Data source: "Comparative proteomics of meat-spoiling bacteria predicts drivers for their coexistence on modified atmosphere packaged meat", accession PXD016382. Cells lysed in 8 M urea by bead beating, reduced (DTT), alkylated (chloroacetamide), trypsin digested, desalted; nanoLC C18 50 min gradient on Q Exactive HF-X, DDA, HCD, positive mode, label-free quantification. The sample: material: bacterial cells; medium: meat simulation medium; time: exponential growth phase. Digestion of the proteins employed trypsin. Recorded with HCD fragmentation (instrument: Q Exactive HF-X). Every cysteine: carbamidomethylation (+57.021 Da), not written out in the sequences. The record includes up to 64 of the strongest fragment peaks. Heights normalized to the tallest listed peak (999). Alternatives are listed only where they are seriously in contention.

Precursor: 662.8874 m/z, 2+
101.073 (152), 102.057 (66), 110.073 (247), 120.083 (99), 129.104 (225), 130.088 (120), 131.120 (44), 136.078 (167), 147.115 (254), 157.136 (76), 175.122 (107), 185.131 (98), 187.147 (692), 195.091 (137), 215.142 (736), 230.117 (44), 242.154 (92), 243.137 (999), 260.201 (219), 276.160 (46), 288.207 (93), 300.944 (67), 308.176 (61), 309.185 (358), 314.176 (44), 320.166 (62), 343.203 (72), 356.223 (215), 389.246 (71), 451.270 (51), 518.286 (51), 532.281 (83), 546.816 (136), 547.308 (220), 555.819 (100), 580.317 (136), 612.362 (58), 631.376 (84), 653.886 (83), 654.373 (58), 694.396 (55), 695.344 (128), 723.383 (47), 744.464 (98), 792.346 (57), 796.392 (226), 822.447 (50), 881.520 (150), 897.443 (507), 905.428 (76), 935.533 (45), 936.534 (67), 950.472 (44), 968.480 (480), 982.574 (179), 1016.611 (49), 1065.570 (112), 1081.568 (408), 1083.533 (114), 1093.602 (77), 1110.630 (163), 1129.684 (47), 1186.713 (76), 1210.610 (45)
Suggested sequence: TIQTHLLEELK
Confidence in the match: almost certain, 99%
Mods: none
Chemical formula: C59H101N15O19
Explained intensity: 45%
Observed mass: 1323.760 Da
Order not fixed by the main ion series: none
Matched peaks: immonium Q (101.073), immonium E (102.057), immonium H (110.073), y1-H2O (129.104), y1-NH3 (130.088), y1 (147.115), a2 (187.147), b2 (215.142), y2 (260.201), b3 (343.203), y3 (389.246), y4 (518.286), y9-H2O++ (546.816), y9-NH3++ (547.308), y9++ (555.819), y10++ (612.362), y5 (631.376), p-H2O++ (653.886), p-NH3++ (654.373), b6 (694.396), y6 (744.464), y7 (881.520), b8 (936.534), y8 (982.574), b9 (1065.570), y9-NH3 (1093.602), y9 (1110.630)
Likely interfering peptide: LELATTDEYIR, charge 2, m/z 662.35; its peaks: y1 (175.122), b2 (243.137), y2 (288.207), b3 (356.223), y3 (451.270), y4 (580.317), y5 (695.344), y6 (796.392), y7 (897.443), y8 (968.480), y9 (1081.568), y10 (1210.610)